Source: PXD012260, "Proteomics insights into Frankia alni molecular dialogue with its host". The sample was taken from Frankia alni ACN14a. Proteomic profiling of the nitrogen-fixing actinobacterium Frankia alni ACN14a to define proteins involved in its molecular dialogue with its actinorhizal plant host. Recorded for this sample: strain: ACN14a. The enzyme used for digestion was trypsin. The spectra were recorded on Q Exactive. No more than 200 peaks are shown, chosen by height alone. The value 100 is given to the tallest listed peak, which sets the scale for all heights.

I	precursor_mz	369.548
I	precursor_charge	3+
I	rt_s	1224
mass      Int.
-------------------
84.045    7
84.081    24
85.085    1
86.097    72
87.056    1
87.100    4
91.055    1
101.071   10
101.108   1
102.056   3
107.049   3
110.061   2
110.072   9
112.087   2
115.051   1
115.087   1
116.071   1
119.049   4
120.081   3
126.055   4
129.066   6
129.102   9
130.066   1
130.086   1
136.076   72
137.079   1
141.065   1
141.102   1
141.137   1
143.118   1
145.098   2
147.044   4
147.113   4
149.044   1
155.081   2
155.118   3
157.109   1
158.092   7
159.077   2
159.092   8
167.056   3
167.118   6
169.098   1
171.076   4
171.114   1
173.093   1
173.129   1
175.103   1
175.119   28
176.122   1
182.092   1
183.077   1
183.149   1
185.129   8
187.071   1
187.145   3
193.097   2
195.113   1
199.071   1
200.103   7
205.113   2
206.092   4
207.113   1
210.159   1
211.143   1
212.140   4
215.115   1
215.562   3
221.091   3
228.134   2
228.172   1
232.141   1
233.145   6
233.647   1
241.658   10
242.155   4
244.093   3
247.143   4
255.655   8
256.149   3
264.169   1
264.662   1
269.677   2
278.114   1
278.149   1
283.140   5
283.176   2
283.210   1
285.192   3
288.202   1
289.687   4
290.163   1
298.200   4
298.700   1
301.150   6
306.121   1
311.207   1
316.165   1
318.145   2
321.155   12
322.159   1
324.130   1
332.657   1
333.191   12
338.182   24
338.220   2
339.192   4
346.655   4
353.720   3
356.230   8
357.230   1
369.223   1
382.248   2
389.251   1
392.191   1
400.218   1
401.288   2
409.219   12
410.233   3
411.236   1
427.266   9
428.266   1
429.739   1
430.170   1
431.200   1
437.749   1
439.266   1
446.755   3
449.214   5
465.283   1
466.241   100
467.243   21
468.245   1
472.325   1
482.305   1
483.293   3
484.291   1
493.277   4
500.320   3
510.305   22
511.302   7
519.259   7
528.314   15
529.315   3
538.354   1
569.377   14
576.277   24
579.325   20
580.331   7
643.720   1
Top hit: KVQATLGAYR (0.99)
Modifications: none
Elemental formula: C49H83N15O14
Intensity explained: 66%
Protein match: ABC transporter, substrate-binding protein (FRAAL1556, Q0RQG3)
Protein positions: 176-185
Explained peaks: 84.045 immonium Q-NH3, 84.081 immonium K-NH3, 85.085 immonium K-NH3 isotope, 86.097 immonium L/I, 87.100 immonium L/I isotope, 101.071 immonium Q, 101.108 a_1, 112.087 immonium R-NH3, 129.066 internal GA, 136.076 immonium Y, 137.079 immonium Y isotope, 143.118 internal LG-CO, 145.098 internal AT-CO, 155.081 internal AT-H2O, 157.109 y_1-H2O, 158.092 y_1-NH3, 171.114 internal LG, 173.093 internal AT, 175.119 y_1, 176.122 y_1 isotope, 200.103 internal QA, 205.113 y_3++, 210.159 b_2-H2O, 211.143 b_2-NH3, 228.134 internal VQ, 228.172 b_2, 255.655 b_5-H2O++, 256.149 b_5-NH3++, 264.662 b_5++, 283.140 internal QAT-H2O, 290.163 y_5++, 301.150 internal QAT, 321.155 y_2-NH3, 322.159 y_2-NH3 isotope, 338.182 y_2, 338.220 b_3-H2O, 356.230 b_3, 357.230 b_3 isotope, 392.191 y_3-NH3, 400.218 internal VQAT, 409.219 y_3, 427.266 b_4, 428.266 b_4 isotope, 449.214 y_4-NH3, 466.241 y_4, 467.243 y_4 isotope, 468.245 y_4 2nd isotope, 500.320 a_5, 510.305 b_5-H2O, 528.314 b_5, 529.315 b_5 isotope, 579.325 y_5, 580.331 y_5 isotope